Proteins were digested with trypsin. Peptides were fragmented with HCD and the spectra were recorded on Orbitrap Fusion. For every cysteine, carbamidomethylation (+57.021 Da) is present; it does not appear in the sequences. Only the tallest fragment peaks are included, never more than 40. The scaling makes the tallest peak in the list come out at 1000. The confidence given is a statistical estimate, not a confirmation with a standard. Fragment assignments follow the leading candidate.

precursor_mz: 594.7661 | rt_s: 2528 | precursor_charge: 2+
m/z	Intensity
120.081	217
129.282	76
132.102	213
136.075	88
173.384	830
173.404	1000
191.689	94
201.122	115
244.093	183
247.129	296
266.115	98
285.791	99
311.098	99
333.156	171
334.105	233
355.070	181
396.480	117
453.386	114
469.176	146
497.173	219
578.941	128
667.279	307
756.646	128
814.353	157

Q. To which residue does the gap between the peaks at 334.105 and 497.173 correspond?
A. The separation is 163.068, consistent with tyrosine (Y) at residue mass 163.063.

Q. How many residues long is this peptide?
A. It has 10 residues.

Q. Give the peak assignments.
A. 132.102 y1 +L, 247.129 y2 +D, 334.105 b3 +M(+15.99)DA, 497.173 b4 +Y, 667.279 b6 +LG, 814.353 b7 +F, 469.176 a4, 333.156 internal GFQ, 120.081 imm(F), 136.075 imm(Y)

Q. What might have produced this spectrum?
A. M(+15.99)DAYLGFQDL
Est. probability: 99%

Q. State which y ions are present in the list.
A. y1 and y2.